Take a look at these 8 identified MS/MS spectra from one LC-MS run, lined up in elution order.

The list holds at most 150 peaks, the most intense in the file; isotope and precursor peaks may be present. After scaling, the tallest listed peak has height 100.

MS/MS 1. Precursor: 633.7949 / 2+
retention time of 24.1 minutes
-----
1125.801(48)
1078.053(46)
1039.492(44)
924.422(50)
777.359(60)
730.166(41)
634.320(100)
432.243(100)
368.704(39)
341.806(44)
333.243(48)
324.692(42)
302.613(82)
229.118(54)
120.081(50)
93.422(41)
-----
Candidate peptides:
- IDNFSEEPSTK | 90%
Calculated mass: 1265.5776 Da; Mass error: -1.8 ppm; Share of listed intensity explained: 35%; Cleavages seen: 4 of 10; Order taken from the database: I1-D2, S5-E7, P8-K11
What each peak is: 432.24 is y4, 777.36 is y7, 924.42 is y8, 229.12 is b2, 120.08 is F immonium

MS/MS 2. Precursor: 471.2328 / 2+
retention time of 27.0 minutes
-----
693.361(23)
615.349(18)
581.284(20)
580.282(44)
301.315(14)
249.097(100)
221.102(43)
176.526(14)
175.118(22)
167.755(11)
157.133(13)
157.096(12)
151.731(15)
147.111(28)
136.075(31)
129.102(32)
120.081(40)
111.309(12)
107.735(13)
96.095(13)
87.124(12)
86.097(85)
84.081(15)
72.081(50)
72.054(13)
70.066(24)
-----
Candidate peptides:
- (-17.03)-QHIGNFSR | 90%
Calculated mass: 940.4515 Da; Mass error: -0.5 ppm; Share of listed intensity explained: 53%; Cleavages seen: 3 of 7; Order taken from the database: Q1-H2, G4-S7
What each peak is: 175.12 is y1, 580.28 is y5, 693.36 is y6, 249.10 is b2, 221.10 is a2, 86.10 is L/I immonium, 120.08 is F immonium, 581.28 is y5 iso1

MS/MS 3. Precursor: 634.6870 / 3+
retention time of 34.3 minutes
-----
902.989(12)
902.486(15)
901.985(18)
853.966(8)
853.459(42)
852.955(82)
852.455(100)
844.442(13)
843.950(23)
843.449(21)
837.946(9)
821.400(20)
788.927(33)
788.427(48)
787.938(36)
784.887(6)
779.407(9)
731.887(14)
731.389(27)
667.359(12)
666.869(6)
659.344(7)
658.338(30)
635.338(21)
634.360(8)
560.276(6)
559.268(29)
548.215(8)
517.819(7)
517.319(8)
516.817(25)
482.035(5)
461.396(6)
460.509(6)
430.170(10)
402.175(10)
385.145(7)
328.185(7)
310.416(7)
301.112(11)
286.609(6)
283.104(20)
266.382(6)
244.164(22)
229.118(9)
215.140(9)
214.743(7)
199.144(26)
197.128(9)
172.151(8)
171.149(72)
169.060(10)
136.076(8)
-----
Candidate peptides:
- VVEIENADSIRRPYIK | 90%
Calculated mass: 1901.0371 Da; Mass error: +1.1 ppm; Share of listed intensity explained: 58%; Cleavages seen: 6 of 15; Order taken from the database: N6-D8, S9-K16
What each peak is: 516.82 is y8 2+, 666.87 is y11 2+, 731.39 is y12 2+, 787.94 is y13 2+, 852.46 is y14 2+, 901.99 is y15 2+, 199.14 is b2, 328.19 is b3, 843.45 is y14-H2O 2+, 171.15 is a2, 229.12 is internal VE, 136.08 is Y immonium, 172.15 is a2 iso1, 517.32 is y8 2+ iso1, 517.82 is y8 2+ iso2, 731.89 is y12 2+ iso1, 843.95 is y14-H2O 2+ iso1, 852.96 is y14 2+ iso1, 853.46 is y14 2+ iso2, 853.97 is y14 2+ iso3, 902.49 is y15 2+ iso1, 902.99 is y15 2+ iso2
Apparently also in the isolation window: EGNFYVADEPK/2 at m/z 634.79, with 244.16 is y2, 301.11 is b3, 559.27 is y5, 658.34 is y6, 821.40 is y7

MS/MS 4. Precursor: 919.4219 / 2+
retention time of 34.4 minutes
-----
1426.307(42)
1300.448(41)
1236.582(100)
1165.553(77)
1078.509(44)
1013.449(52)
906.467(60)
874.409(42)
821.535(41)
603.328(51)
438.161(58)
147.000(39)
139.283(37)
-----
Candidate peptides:
- QDGTAEASGDGFVGQATAR | 90%
Calculated mass: 1836.8238 Da; Mass error: +2.9 ppm; Share of listed intensity explained: 49%; Cleavages seen: 5 of 18; Order taken from the database: Q1-E6, G9-D10, G11-V13, G14-R19
What each peak is: 603.33 is y6, 906.47 is y9, 1078.51 is y11, 1165.55 is y12, 1236.58 is y13

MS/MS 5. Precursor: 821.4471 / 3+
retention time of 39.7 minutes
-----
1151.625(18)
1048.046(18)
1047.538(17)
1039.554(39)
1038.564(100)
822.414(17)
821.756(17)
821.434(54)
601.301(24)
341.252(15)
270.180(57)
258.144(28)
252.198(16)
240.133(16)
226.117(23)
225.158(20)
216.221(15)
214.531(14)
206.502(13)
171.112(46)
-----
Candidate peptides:
- VAVVKENGQEKEIPQIVYYQK | 90%
Calculated mass: 2461.3217 Da; Mass error: -0.9 ppm; Share of listed intensity explained: 58%; Cleavages seen: 6 of 20; Order taken from the database: V1-A2, K5-E12, P14-V17, Y18-K21
What each peak is: 601.30 is y4, 1038.56 is y8, 1151.63 is y9, 1047.54 is y17 2+, 171.11 is b2, 270.18 is b3, 258.14 is y2-NH3, 226.12 is internal PQ, 1048.05 is y17 2+ iso1

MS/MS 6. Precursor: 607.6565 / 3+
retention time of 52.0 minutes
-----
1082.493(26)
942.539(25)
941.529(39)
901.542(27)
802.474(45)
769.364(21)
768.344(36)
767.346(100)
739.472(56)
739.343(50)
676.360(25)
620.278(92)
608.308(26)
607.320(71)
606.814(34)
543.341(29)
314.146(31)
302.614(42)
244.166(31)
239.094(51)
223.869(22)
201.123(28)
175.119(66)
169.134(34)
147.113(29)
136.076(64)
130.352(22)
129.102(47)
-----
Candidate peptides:
- RYENGFISDPVVLSPK | 90%
Calculated mass: 1819.9468 Da; Mass error: +0.5 ppm; Share of listed intensity explained: 49%; Cleavages seen: 6 of 15; Order taken from the database: R1-G5, S8-D9, P10-S14
What each peak is: 147.11 is y1, 244.17 is y2, 739.47 is y7, 941.53 is y9, 620.28 is b5, 767.35 is b6, 1082.49 is b9, 129.10 is y1-H2O, 201.12 is internal IS, 136.08 is Y immonium, 768.34 is b6 iso1, 942.54 is y9 iso1

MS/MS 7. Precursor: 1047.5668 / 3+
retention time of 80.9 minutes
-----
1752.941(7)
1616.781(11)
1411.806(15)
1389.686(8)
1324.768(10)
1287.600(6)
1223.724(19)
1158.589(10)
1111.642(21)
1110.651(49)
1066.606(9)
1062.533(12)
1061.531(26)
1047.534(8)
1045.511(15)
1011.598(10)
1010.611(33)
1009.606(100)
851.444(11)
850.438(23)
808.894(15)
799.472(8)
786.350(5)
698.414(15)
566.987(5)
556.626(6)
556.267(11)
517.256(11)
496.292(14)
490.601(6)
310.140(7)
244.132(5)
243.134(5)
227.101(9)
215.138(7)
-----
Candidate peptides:
- RPELPEQPNPETLDLSTLTPLTPEIIAR | 90%
Calculated mass: 3139.6765 Da; Mass error: +0.7 ppm; Share of listed intensity explained: 75%; Cleavages seen: 13 of 27; Order taken from the database: R1-L4, P5-Q7, P8-N9, T12-D14, P20-L21, P23-R28
What each peak is: 698.41 is y6, 799.47 is y7, 1009.61 is y9, 1110.65 is y10, 1223.72 is y11, 1324.77 is y12, 1411.81 is y13, 496.29 is b4, 850.44 is b7, 1061.53 is b9, 1158.59 is b10, 1287.60 is b11, 1616.78 is b14, 808.89 is b14 2+, 215.14 is internal TL, 227.10 is internal PE, 243.13 is internal EL, 851.44 is b7 iso1, 1010.61 is y9 iso1, 1062.53 is b9 iso1

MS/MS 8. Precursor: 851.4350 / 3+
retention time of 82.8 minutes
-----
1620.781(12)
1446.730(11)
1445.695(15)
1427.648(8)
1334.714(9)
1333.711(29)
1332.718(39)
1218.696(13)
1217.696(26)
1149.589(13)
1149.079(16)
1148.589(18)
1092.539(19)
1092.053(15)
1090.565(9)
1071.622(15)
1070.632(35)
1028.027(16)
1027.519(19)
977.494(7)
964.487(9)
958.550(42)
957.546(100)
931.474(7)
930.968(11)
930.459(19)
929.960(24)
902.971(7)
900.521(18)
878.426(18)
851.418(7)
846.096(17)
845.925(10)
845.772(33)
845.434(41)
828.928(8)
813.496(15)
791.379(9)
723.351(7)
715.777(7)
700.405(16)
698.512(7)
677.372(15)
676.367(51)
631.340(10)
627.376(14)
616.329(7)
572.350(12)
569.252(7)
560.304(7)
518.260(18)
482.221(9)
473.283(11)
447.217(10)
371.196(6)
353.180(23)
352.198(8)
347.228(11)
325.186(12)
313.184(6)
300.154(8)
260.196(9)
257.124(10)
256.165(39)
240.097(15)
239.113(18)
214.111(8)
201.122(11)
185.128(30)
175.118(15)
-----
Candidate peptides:
- QQLESYISRVEEIVSDPTMSLK | 90%
Calculated mass: 2551.2840 Da; Mass error: -0.3 ppm; Share of listed intensity explained: 38%; Cleavages seen: 10 of 21; Order taken from the database: S5-I7, S8-E12, S15-D16, P17-M19, L21-K22
What each peak is: 260.20 is y2, 347.23 is y3, 676.37 is y6, 878.43 is y8, 977.49 is y9, 1090.57 is y10, 845.93 is y15 2+, 1027.52 is y18 2+, 1092.05 is y19 2+, 1148.59 is y20 2+, 257.12 is b2, 239.11 is b2-H2O, 240.10 is b2-NH3, 352.20 is b3-H2O, 353.18 is b3-NH3, 482.22 is b4-NH3, 569.25 is b5-NH3, 1445.70 is b12-NH3, 723.35 is b12-NH3 2+, 828.93 is b14-H2O 2+, 929.96 is b16-H2O 2+, 845.43 is p-H2O 3+, 677.37 is y6 iso1, 845.77 is p-H2O 3+ iso1, 930.46 is b16-H2O 2+ iso1, 930.97 is b16-H2O 2+ iso2, 931.47 is b16-H2O 2+ iso3, 1028.03 is y18 2+ iso1

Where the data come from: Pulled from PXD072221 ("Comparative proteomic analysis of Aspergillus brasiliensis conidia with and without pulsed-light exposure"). The analysed material came from Aspergillus brasiliensis CBS 101740. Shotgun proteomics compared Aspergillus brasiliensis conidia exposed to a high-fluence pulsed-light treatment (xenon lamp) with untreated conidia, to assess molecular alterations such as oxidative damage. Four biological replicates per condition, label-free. Proteins briefly migrated in SDS-PAGE, excised as a single band, cysteines alkylated, trypsin digested; label-free LC-MS/MS on a Q Exactive HF. Peptides were produced with trypsin as the protease. Data were collected on Q Exactive HF.